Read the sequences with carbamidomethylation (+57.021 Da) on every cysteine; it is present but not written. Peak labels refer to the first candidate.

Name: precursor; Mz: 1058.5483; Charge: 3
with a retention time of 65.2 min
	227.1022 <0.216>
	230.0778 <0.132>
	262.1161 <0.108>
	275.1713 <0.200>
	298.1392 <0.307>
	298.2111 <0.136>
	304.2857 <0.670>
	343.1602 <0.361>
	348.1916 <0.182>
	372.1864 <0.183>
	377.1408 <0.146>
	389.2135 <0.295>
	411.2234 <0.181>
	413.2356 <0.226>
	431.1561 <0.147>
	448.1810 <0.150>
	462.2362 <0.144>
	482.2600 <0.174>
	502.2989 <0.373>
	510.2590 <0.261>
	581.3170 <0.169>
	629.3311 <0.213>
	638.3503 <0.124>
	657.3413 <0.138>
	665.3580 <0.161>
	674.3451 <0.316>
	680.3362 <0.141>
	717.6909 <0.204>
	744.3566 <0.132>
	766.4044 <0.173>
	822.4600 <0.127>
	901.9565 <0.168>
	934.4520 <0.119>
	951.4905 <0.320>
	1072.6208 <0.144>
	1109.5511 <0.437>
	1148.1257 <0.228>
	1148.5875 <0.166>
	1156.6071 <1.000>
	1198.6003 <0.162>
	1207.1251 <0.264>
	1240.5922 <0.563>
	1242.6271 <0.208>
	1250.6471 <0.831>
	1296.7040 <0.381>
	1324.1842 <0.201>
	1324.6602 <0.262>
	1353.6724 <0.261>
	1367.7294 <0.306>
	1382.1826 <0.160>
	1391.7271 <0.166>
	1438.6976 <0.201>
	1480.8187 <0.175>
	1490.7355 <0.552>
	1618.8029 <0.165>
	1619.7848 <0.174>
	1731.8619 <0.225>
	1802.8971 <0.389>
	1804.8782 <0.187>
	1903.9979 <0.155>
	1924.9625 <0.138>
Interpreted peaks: 275.1713 (y2), 389.2135 (y3), 502.2989 (y4), 665.3580 (y5), 766.4044 (y6), 951.4905 (y8), 1109.5511 (y10), 1240.5922 (y11), 1353.6724 (y12), 1490.7355 (y13), 1618.8029 (y14), 1731.8619 (y15), 1802.8971 (y16), 901.9565 (y16++), 1156.6071 (y21++), 1207.1251 (y22++), 1250.6471 (y23++), 1324.1842 (y24++), 1438.6976 (y26++), 298.2111 (b3), 413.2356 (b4), 674.3451 (b6), 372.1864 (y3-NH3), 934.4520 (y8-NH3), 1198.6003 (y22-NH3++), 510.2590 (b5-NH3), 744.3566 (b7-NH3), 227.1022 (int. PE), 230.0778 (int. DN), 262.1161 (int. NF), 298.1392 (int. PEA), 343.1602 (int. LDN), 377.1408 (int. DNF), 411.2234 (int. PEAL)
Top candidate: AILDNFSTPEALVALQHLMSAANTYLNQK (confident, 99%)
PTMs: none
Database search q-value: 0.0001
Source protein: cysteine--tRNA ligase (TGGT1_299810, S7UGP2)
Organism: Toxoplasma gondii
Order not shown by the fragments: A1-L3, P9-V13, S20-A21, A22-N23, Q28-K29

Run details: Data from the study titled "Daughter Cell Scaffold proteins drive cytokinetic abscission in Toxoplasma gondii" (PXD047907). Organism of origin: Toxoplasma gondii GT1. The protease here was trypsin. The data come from Q Exactive.